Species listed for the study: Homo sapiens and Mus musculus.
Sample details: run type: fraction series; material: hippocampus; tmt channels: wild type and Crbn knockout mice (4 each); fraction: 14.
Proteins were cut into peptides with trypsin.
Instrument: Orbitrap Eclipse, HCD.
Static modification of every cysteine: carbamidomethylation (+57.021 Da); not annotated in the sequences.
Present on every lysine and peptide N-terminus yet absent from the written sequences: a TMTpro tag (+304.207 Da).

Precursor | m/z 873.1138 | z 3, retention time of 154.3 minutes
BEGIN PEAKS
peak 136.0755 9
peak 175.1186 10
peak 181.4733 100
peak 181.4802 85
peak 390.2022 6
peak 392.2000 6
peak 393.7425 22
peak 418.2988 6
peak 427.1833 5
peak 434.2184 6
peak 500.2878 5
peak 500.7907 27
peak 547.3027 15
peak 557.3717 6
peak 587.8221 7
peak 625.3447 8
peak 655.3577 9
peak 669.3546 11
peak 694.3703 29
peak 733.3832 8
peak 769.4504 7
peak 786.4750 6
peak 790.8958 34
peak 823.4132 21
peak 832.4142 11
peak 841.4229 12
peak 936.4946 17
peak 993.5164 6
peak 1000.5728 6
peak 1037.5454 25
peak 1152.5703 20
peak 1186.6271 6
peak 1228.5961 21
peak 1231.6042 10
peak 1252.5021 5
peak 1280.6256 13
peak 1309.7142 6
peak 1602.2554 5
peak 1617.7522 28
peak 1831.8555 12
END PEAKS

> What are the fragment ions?
* 175.1186 = y1
* 434.2184 = y4
* 547.3027 = y5
* 694.3703 = y6
* 823.4132 = y7
* 936.4946 = y8
* 1037.5454 = y9
* 1152.5703 = y10
* 1280.6256 = y11
* 1617.7522 = y14
* 1831.8555 = y16
* 418.2988 = b1
* 786.4750 = b4
* 393.7425 = b4++
* 1000.5728 = b6
* 500.7907 = b6++
* 587.8221 = b8++
* 669.3546 = b9++
* 733.3832 = b10++
* 790.8958 = b11++
* 841.4229 = b12++
* 557.3717 = b2-NH3
* 769.4504 = b4-NH3
* 832.4142 = b12-H2O++
* 390.2022 = internal-LEF
* 392.2000 = internal-FLM
* 427.1833 = internal-PDVN[+0.9840]
* 136.0755 = imm. Y

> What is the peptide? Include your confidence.
LRPDVN[+0.9840]SSYQDTLEFLMAGR
Confidence: 0.98
Also possible: -